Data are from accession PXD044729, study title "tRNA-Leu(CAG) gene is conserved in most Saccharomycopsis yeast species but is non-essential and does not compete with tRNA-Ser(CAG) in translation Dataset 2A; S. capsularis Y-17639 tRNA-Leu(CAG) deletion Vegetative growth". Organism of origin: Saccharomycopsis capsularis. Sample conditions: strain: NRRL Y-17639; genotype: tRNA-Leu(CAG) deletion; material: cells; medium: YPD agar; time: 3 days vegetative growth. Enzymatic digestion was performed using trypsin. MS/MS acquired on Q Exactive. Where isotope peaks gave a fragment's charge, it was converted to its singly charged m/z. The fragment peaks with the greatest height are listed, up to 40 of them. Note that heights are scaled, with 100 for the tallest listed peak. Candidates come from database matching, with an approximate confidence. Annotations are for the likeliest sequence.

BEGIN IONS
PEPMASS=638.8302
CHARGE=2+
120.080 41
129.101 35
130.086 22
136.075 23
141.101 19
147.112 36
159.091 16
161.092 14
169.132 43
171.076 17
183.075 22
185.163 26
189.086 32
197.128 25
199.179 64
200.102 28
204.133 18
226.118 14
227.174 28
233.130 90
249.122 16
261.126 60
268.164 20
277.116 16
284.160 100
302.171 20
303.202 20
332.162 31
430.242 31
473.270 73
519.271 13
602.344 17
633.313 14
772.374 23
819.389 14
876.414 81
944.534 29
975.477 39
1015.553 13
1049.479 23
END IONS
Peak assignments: {"147.112": "y1 +K", "204.133": "y2 +G", "303.202": "y3 +V", "519.271": "y5 +SE", "633.313": "y6 +N", "819.389": "y7 +W", "876.414": "y8 +G", "975.477": "y9 +V", "189.086": "b2 +ST", "302.171": "b3 +I", "129.101": "y1-H2O", "130.086": "y1-NH3", "171.076": "b2-H2O", "284.160": "b3-H2O", "161.092": "a2", "159.091": "imm W"}
Ranked matches:
  STIVGWNSEVGK 0.99
PTMs: none
Molecular formula: C56H89N15O19
Monoisotopic mass: 1275.6459 Da
Cleavages seen: 9 of 11
Source protein: Mannose-1-phosphate guanyltransferase (DASC09_063360, A0AAV5QVR3)
Precursor neutral mass: 1275.646 Da
Stretches of unproven order: S1-T2, S8-E9